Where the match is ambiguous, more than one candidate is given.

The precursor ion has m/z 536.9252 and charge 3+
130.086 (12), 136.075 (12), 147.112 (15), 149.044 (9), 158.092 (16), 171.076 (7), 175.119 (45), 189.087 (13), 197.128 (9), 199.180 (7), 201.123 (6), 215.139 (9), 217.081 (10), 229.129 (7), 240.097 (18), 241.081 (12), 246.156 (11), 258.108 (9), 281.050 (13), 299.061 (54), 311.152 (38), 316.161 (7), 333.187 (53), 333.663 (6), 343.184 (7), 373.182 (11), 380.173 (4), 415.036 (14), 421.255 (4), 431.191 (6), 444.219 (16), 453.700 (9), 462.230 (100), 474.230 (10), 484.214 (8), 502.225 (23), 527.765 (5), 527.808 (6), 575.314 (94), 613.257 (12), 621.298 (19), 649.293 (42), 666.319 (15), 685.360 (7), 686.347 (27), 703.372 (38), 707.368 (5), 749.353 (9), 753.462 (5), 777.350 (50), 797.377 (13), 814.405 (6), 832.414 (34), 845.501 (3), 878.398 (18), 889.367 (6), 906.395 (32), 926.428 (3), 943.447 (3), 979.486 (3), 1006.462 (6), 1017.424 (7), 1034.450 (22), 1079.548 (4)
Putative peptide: SEREFQEQLESAR
Chance of being right: 0.99
Close rivals: n/a
Elemental formula: C66H105N21O26
Error: -0.1 ppm
Matched intensity: 72%
Bonds covered: 11 of 12
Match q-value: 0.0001
Protein: Methylcrotonoyl-CoA carboxylase subunit alpha, mitochondrial (Mccc1, Q99MR8)
Organism: Mus musculus
Assigned peaks:
462.230: y(4)+
575.314: y(5)+
333.187: y(3)+
777.350: b(6)+
175.119: y(1)+
649.293: b(5)+
703.372: y(6)+
832.414: y(7)+
906.395: b(7)+
686.347: y(6)-NH3+
502.225: b(4)+
1034.450: b(8)+
621.298: a(5)+
878.398: a(7)+
240.097: int QE-H2O
444.219: y(4)-H2O+
158.092: y(1)-NH3+
189.087: a(2)+
373.182: b(3)+
246.156: y(2)+
217.081: b(2)+
474.230: a(4)+
258.108: int QE
453.700: b(7)++
749.353: a(6)+
484.214: b(4)-H2O+
343.184: y(6)-H2O++
229.129: y(2)-NH3+
685.360: y(6)-H2O+
316.161: y(3)-NH3+
1017.424: b(8)-NH3+
889.367: b(7)-NH3+
814.405: y(7)-H2O+
1006.462: a(8)+
380.173: b(6)-H2O++
943.447: y(8)-NH3+

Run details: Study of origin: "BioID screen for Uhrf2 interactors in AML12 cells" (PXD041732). The origin of the sample is Mus musculus. Conditions of this sample: strain: AML12; material: hepatocyte cell line cells; genotype: doxycycline-inducible Uhrf2-BioID; treatment: doxycycline + MG-132; dose: doxycycline 10 ug/ml, MG-132 5 uM; medium: DMEM, 10% FBS, 1% penicillin/streptomycin, 50 uM biotin; extract: streptavidin pull-down of biotinylated proteins. The protease here was trypsin. Recorded on Q Exactive HF.